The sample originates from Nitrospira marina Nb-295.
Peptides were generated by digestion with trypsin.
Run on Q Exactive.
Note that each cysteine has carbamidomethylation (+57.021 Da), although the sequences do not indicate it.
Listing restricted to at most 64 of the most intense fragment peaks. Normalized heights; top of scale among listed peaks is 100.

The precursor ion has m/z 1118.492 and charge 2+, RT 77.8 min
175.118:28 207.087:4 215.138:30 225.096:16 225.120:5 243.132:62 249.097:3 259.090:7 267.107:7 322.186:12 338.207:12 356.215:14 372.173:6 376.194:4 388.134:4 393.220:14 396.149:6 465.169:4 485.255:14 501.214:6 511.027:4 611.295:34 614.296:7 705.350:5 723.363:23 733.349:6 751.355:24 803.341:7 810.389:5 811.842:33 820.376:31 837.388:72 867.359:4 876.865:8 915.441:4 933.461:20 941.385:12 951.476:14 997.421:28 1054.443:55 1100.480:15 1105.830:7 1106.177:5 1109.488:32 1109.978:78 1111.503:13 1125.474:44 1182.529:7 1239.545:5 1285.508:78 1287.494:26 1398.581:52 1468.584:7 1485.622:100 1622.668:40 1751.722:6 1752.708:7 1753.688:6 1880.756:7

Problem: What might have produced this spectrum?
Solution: ELIEQ[Deamidated]HSLCAGCPESMAFR
Assignment confidence: near certain

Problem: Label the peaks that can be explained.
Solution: 175.118 = y1 | 207.087 = internal-HS-H2O | 215.138 = a2 | 225.096 = internal-HS | 225.120 = b2-H2O | 243.132 = b2 | 259.090 = internal-EQ[Deamidated] | 267.107 = internal-Q[Deamidated]H | 322.186 = y2 | 338.207 = b3-H2O | 356.215 = b3 | 372.173 = internal-IEQ[Deamidated] | 376.194 = y3-NH3 | 393.220 = y3 | 396.149 = internal-EQ[Deamidated]H | 485.255 = b4 | 611.295 = y5 | 614.296 = b5 | 723.363 = a6 | 733.349 = b6-H2O | 751.355 = b6 | 803.341 = y14-NH3^2 | 811.842 = y14^2 | 820.376 = b7-H2O | 837.388 = y7 | 867.359 = y15-H2O^2 | 933.461 = b8-H2O | 951.476 = b8 | 997.421 = y8 | 1054.443 = y9 | 1109.488 = parent-H2O^2 | 1109.978 = parent-NH3^2 | 1111.503 = b9 | 1125.474 = y10 | 1182.529 = b10 | 1239.545 = b11 | 1285.508 = y11 | 1398.581 = y12 | 1468.584 = y13-NH3 | 1485.622 = y13 | 1622.668 = y14 | 1751.722 = y15 | 1880.756 = y16

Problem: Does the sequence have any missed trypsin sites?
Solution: Missed cleavages: none.

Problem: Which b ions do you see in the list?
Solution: b2, b3, b4, b5, b6, b8, b9, b10 and b11.

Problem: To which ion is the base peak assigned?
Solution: The m/z 1485.622 peak is y13, meaning the last 13 residues (SLCAGCPESMAFR), charge 1+.

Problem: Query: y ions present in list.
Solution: y1, y2, y3, y5, y7, y8, y9, y10, y11, y12, y13, y14, y15 and y16.